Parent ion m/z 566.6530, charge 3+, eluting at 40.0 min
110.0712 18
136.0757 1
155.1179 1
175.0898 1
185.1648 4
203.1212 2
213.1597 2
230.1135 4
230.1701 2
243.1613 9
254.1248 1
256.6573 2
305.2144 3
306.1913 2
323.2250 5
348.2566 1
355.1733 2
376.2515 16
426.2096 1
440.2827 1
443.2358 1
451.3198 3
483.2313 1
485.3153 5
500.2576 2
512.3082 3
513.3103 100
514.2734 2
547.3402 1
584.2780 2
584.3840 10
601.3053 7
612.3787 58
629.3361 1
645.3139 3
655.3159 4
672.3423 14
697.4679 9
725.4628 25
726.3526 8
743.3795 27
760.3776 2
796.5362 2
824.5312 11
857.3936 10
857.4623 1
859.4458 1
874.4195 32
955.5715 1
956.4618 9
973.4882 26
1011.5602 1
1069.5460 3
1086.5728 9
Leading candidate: [+304.2071]-AHVIVMAATNRPN
Probability: 99%
Could also be: none found
Modifications: a TMTpro tag on the N-terminus; Chemical formula: C67[13C]7H125N21[15N]2O20S; Intensity explained: 90%; Backbone bonds with an ion: 10 of 12; From protein: Transitional endoplasmic reticulum ATPase (Vcp, P46462); Protein positions: 339-351; Taxon: Rattus norvegicus; Observed mass: 1696.937 Da; Residues the ladder does not order: N10-R11, P12-N13
Labelled peaks:
110.0712 18 imm. H
136.0757 1 ?
155.1179 1 ?
175.0898 1 ?
185.1648 4 internal VI-CO
203.1212 2 ?
213.1597 2 internal VI
230.1135 4 y2
230.1701 2 ?
243.1613 9 ?
254.1248 1 ?
256.6573 2 ?
305.2144 3 intact tag
306.1913 2 ?
323.2250 5 ?
348.2566 1 a1
355.1733 2 ?
376.2515 16 b1
426.2096 1 ?
440.2827 1 ?
443.2358 1 internal ATNR
451.3198 3 ?
483.2313 1 y4-NH3
485.3153 5 a2
500.2576 2 y4
512.3082 3 ?
513.3103 100 b2
514.2734 2 ?
547.3402 1 ?
584.2780 2 y5-NH3
584.3840 10 a3
601.3053 7 y5
612.3787 58 b3
629.3361 1 ?
645.3139 3 ?
655.3159 4 y6-NH3
672.3423 14 y6
697.4679 9 a4
725.4628 25 b4
726.3526 8 y7-NH3
743.3795 27 y7
760.3776 2 ?
796.5362 2 a5
824.5312 11 b5
857.3936 10 y8-NH3
857.4623 1 ?
859.4458 1 ?
874.4195 32 y8
955.5715 1 b6
956.4618 9 y9-NH3
973.4882 26 y9
1011.5602 1 ?
1069.5460 3 y10-NH3
1086.5728 9 y10

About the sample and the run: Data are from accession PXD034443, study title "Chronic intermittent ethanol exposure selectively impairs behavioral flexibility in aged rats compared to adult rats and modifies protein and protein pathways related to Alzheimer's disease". The specimen is from Rattus norvegicus. The sample: material: hippocampus; time: young adult (8 weeks old at start); tmt mix: ethanol gavage and water gavage rats; fraction: 17. Proteolytic enzyme: trypsin. Data acquired on Q Exactive HF.